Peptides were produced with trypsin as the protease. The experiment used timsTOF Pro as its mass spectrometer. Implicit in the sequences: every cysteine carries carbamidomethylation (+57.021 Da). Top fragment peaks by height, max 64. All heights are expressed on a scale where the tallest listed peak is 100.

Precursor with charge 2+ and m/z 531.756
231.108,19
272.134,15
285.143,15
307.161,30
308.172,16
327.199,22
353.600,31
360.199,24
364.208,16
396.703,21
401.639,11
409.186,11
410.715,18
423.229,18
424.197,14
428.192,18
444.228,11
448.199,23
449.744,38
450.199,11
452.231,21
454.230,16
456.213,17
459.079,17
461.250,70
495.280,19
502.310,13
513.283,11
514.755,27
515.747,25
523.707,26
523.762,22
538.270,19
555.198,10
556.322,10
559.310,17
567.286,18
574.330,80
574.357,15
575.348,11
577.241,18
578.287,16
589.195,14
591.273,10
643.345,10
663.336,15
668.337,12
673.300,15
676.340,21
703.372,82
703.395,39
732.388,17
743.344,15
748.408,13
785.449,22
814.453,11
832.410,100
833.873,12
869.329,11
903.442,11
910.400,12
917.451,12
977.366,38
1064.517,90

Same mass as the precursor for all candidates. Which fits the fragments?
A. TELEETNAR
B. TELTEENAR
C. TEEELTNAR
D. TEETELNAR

C, i.e. TEEELTNAR.

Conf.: 99%
Fragment ions: {"y3": 360.199, "y4": 461.250, "y5-H2O": 556.322, "y5": 574.330, "y6": 703.372, "y7": 832.410}